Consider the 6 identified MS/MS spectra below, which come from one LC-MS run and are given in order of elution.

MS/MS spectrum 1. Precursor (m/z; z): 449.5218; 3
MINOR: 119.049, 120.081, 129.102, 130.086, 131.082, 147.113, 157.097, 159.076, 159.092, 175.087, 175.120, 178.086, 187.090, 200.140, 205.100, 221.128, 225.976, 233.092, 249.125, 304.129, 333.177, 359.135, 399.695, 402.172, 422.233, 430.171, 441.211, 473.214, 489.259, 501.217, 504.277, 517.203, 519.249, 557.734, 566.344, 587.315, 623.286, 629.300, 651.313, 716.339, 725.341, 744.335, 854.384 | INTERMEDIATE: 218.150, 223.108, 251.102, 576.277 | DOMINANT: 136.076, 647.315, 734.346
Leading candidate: TMMEEYHSYR (strong, 90%)
Modifications: none
Elemental formula: C57H83N15O19S2
Source protein: Eukaryotic translation initiation factor 3 subunit B (EIF3B, A0A8D3CIM3)
Organism: Scophthalmus maximus
Residues whose order the peaks leave open: T1-M2, M3-E4, Y6-Y9
Peaks accounted for: 136.076 Y immonium, 175.120 y1, 205.100 a2, 430.171 internal EYH, 557.734 y8^2, 725.341 y5, 854.384 y6
Looks chimeric with: YSAGWDAK, 2+, precursor 449.21. Ions: 147.113 y1, 218.150 y2, 251.102 b2, 333.177 y3, 576.277 y5, 647.315 y6, 734.346 y7

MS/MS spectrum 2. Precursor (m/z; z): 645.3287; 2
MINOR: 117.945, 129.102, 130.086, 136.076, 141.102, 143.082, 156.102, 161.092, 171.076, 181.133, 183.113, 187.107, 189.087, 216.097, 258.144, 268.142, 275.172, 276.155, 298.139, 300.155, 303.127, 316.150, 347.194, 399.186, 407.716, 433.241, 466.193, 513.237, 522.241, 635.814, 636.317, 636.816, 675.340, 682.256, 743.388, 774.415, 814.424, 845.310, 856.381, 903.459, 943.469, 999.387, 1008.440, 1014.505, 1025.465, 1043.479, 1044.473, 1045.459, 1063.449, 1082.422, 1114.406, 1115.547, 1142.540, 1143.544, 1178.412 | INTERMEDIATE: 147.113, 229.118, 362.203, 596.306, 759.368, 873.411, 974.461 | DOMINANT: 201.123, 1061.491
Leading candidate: RMEINVAEAEK (strong, 90%)
Modifications: none
Elemental formula: C53H92N16O19S
Residues whose order the peaks leave open: R1-V6
Peaks accounted for: 129.102 y1-18, 130.086 y1-17, 147.113 y1, 258.144 y2-18, 276.155 y2, 347.194 y3, 399.186 b3-18, 407.716 b7^2, 636.816 parent-17^2, 743.388 b6, 814.424 b7, 943.469 b8, 1014.505 b9, 1115.547 y10-18, 1143.544 b10
Looks chimeric with: DISTNYYASQK, 2+, precursor 645.30. Ions: 229.118 b2, 275.172 y2, 316.150 b3, 362.203 y3, 433.241 y4, 596.306 y5, 759.368 y6, 873.411 y7, 974.461 y8, 1061.491 y9

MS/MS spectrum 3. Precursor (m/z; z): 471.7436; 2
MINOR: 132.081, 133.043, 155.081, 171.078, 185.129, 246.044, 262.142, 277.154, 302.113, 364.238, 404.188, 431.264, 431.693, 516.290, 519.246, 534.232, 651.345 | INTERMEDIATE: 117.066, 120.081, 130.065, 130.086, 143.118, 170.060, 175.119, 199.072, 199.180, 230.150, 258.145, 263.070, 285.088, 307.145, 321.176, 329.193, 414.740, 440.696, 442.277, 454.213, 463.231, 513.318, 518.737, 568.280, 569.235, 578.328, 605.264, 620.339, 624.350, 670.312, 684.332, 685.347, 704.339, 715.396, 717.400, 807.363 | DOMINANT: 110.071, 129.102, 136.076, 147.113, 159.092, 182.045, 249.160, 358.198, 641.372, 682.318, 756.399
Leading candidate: WDQALGPR (very strong, 99%)
Modifications: none
Elemental formula: C42H63N13O12
Residues whose order the peaks leave open: G6-P7
Peaks accounted for: 159.092 W immonium, 175.119 y1, 302.113 b2, 329.193 y3, 442.277 y4, 463.231 parent-17^2, 513.318 y5, 624.350 y6-17, 641.372 y6, 756.399 y7

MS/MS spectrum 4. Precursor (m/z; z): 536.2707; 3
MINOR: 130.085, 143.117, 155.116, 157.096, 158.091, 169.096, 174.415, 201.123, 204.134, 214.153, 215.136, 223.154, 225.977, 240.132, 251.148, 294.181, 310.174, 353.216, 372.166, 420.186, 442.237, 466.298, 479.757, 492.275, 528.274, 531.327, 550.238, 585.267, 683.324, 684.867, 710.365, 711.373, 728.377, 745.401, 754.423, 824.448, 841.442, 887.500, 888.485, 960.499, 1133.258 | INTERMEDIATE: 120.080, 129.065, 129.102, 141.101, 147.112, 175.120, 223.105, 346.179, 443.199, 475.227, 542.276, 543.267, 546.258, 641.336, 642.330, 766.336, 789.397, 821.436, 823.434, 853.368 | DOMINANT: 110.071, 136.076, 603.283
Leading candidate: AYHAVVLSYGAEGNR (very strong, 99%)
Modifications: none
Elemental formula: C71H107N21O22
Residues whose order the peaks leave open: A1-H3, G13-N14
Peaks accounted for: 110.071 H immonium, 129.065 internal GA, 136.076 Y immonium, 158.091 y1-17, 175.120 y1, 201.123 internal LS, 346.179 y3, 372.166 b3, 443.199 b4, 475.227 y4, 542.276 b5, 546.258 y5, 585.267 y6-18, 603.283 y6, 641.336 b6, 754.423 b7, 766.336 y7, 823.434 b8-18, 841.442 b8, 853.368 y8

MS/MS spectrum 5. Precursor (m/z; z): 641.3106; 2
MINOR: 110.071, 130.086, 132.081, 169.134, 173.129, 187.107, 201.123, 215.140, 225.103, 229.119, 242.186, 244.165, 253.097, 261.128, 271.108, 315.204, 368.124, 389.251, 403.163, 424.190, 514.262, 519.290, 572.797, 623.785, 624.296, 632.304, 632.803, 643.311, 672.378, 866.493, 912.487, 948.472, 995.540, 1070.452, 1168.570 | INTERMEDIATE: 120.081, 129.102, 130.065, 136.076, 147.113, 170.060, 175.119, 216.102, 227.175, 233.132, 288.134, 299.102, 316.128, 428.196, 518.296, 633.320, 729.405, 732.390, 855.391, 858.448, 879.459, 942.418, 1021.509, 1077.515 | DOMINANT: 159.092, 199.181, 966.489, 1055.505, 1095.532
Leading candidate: WESFVDETLR (very strong, 99%)
Modifications: none
Elemental formula: C58H84N14O19
Residues whose order the peaks leave open: T8-L9
Peaks accounted for: 120.081 F immonium, 159.092 W immonium, 175.119 y1, 215.140 internal TL, 288.134 a2, 316.128 b2, 389.251 y3, 403.163 b3, 518.296 y4, 632.304 parent-18^2, 632.803 parent-18^2 13C, 633.320 y5, 732.390 y6, 879.459 y7, 948.472 y8-18, 966.489 y8, 1077.515 y9-18, 1095.532 y9

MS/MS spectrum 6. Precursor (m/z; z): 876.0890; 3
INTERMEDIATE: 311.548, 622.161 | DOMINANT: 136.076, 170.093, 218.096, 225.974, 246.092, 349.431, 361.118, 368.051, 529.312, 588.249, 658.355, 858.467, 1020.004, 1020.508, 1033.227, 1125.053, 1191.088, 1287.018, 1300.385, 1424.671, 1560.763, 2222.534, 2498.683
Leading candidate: NMDQVLDLHPEDFDVTVEPGVTR (strong, 90%)
Modifications: none
Elemental formula: C113H176N30O40S
Residues whose order the peaks leave open: N1-M2, Q4-V5, L6-H9, P10-V15, T16-V17, P19-R23
Peaks accounted for: 218.096 a2, 246.092 b2, 361.118 b3, 529.312 y5, 588.249 b5, 658.355 y6, 858.467 y8, 1020.004 y18^2, 1020.508 y18^2 13C, 1125.053 y20-17^2, 1191.088 y21^2, 1560.763 y14

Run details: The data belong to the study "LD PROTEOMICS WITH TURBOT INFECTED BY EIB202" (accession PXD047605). Sample: Scophthalmus maximus. The sample: material: liver lipid droplets; time: 48 hours post-injection; treatment: PBS injection (control). Peptides were generated by digestion with trypsin. Mass spectrometer: Q Exactive HF. Fragmentation method: HCD.